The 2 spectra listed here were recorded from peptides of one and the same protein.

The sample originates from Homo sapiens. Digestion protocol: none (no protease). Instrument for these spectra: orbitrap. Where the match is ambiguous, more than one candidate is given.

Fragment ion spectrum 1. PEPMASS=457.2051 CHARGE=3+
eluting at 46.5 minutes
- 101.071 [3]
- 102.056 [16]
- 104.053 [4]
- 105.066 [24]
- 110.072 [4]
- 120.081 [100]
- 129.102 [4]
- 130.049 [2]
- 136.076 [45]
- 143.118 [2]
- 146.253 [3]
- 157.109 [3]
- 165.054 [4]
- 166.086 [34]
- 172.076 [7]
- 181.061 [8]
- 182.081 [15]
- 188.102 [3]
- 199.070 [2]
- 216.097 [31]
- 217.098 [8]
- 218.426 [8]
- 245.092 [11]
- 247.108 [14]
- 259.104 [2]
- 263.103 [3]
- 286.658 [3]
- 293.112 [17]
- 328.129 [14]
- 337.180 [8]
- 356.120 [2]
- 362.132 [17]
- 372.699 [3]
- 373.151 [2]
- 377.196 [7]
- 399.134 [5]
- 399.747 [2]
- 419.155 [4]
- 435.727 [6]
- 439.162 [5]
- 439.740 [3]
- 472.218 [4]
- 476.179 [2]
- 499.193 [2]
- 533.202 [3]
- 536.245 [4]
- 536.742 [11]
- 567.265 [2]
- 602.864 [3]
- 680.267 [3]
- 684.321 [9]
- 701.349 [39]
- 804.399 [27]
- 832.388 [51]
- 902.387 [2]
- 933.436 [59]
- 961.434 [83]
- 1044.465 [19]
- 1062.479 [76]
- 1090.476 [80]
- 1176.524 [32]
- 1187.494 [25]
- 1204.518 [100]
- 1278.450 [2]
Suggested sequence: RQMREMEENF - 99%
Labelled peaks: 101.071 -> immonium Q | 102.056 -> immonium E | 104.053 -> immonium M | 120.081 -> immonium F | 166.086 -> y1 | 263.103 -> y2-NH3 | 286.658 -> b4++ | 472.218 -> b7-H2O++ | 684.321 -> b5-NH3 | 701.349 -> b5 | 804.399 -> a6 | 832.388 -> b6 | 933.436 -> a7 | 961.434 -> b7 | 1062.479 -> a8 | 1090.476 -> b8 | 1176.524 -> a9 | 1187.494 -> b9-NH3 | 1204.518 -> b9

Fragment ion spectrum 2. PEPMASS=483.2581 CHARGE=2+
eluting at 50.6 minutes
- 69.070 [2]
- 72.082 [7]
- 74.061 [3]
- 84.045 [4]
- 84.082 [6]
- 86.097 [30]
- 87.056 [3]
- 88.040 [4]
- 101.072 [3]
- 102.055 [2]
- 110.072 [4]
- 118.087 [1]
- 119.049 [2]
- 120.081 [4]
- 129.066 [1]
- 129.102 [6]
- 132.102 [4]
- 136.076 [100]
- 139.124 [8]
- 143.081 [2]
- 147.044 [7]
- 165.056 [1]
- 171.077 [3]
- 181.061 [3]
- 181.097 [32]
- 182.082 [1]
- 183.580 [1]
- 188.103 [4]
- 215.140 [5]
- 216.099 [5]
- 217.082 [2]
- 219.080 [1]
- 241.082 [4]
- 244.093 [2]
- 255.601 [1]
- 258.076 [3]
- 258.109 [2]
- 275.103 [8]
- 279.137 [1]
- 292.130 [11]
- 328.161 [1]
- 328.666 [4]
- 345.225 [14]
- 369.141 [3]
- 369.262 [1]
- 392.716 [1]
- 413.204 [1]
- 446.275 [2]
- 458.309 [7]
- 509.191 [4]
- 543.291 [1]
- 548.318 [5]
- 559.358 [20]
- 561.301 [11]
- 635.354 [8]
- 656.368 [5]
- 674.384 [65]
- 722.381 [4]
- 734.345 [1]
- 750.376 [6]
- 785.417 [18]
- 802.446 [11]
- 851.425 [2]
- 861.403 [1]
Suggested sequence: YQDTIGRL - 99%
Labelled peaks: 74.061 -> immonium T | 84.045 -> immonium Q-NH3 | 86.097 -> immonium L/I | 88.040 -> immonium D | 101.072 -> immonium Q | 132.102 -> y1 | 136.076 -> immonium Y | 215.140 -> int(TI) | 216.099 -> int(QD-CO) | 217.082 -> int(DT) | 244.093 -> int(QD) | 275.103 -> b2-NH3 | 292.130 -> b2 | 345.225 -> y3 | 392.716 -> y7-H2O++ | 458.309 -> y4 | 559.358 -> y5 | 656.368 -> y6-H2O | 674.384 -> y6 | 785.417 -> y7-NH3 | 802.446 -> y7

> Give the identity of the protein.
Vimentin (VIM, P08670).

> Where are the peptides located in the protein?
RQMREMEENF (342-351), YQDTIGRL (358-365).

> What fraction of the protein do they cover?
Covered: 18 of 466 residues = 4%.